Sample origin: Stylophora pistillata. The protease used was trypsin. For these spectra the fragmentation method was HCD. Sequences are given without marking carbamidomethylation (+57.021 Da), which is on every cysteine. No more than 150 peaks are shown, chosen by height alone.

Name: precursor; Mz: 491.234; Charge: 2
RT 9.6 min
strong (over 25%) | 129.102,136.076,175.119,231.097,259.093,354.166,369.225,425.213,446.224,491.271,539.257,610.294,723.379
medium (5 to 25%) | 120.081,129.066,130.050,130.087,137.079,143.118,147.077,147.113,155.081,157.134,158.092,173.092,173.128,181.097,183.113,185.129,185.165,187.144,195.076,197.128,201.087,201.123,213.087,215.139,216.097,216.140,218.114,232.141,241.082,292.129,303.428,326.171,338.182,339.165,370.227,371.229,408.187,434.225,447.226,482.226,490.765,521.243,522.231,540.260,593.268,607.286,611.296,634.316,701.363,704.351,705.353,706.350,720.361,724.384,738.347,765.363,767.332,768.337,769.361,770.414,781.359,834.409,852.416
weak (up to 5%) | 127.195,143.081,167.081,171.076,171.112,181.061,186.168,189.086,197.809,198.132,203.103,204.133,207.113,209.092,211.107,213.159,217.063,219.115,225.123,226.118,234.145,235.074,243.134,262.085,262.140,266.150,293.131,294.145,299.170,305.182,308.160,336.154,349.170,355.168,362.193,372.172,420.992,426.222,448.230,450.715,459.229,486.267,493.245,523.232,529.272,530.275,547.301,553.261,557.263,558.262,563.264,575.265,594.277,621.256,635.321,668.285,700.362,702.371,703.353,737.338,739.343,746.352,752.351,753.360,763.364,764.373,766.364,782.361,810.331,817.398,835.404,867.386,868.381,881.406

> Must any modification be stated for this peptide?
No reportable modification.

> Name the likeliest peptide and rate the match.
1) EELANSYR, probability 99%

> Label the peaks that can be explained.
175.119 -> y1+; 338.182 -> y2+; 425.213 -> y3+; 539.257 -> y4+; 610.294 -> y5+; 723.379 -> y6+; 362.193 -> y6++; 852.416 -> y7+; 259.093 -> b2+; 372.172 -> b3+; 557.263 -> b5+; 158.092 -> y1-NH3+; 408.187 -> y3-NH3+; 521.243 -> y4-H2O+; 522.231 -> y4-NH3+; 593.268 -> y5-NH3+; 706.350 -> y6-NH3+; 834.409 -> y7-H2O+; 241.082 -> b2-H2O+; 354.166 -> b3-H2O+; 231.097 -> a2+; 482.226 -> p-H2O++; 157.134 -> int(LA-CO); 185.129 -> int(LA); 215.139 -> int(EL-CO); 225.123 -> int(EL-H2O); 243.134 -> int(EL); 299.170 -> int(LAN); 136.076 -> imm Y; 137.079 -> imm Y isotope; 216.140 -> int(EL-CO) isotope; 355.168 -> b3-H2O+ isotope; 523.232 -> y4-NH3+ isotope; 540.260 -> y4+ isotope; 558.262 -> b5+ isotope; 594.277 -> y5-NH3+ isotope; 611.296 -> y5+ isotope; 724.384 -> y6+ isotope

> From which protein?
Tropomyosin alpha-4 chain (Tpm4, A0A2B4SQ91), residues 55 to 62.